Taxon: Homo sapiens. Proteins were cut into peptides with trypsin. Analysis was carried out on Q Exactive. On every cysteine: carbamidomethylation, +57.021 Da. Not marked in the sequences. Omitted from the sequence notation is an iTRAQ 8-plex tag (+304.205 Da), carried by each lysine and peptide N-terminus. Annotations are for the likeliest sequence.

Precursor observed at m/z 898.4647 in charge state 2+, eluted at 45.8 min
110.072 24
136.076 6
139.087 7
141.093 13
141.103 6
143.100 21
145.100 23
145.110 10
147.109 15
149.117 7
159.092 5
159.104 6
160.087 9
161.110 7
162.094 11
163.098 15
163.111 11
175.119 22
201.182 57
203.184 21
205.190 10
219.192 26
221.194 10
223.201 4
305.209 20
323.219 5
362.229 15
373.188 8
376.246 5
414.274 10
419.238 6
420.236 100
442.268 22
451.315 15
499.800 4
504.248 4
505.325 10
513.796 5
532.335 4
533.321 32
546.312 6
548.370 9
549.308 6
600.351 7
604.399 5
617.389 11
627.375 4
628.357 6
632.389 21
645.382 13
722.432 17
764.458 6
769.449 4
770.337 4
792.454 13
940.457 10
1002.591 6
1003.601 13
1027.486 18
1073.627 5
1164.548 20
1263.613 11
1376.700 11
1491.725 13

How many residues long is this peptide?
13 residues long.

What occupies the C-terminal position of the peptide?
Arginine (R).

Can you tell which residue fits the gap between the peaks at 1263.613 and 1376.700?
It works out to 113.087, which fits leucine or isoleucine (L/I) (residue mass 113.084).

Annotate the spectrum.
  175.119 y_1
  770.337 y_6
  940.457 y_8
  1027.486 y_9
  1164.548 y_10
  1263.613 y_11
  1376.700 y_12
  420.236 b_1
  533.321 b_2
  632.389 b_3
  769.449 b_4
  513.796 b_7^2
  549.308 b_8^2
  505.325 a_2
  604.399 a_3
  110.072 H immonium
  136.076 Y immonium

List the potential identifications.
DIVHSGLAYTMER
Confidence: confident
Likely co-fragmented peptide: GPSVFPLAPSSK (2+, m/z 898.03): y_1 451.315, b_4 645.382, y_4 722.432, b_5 792.454, b_7 1002.591, y_7 1003.601, b_8 1073.627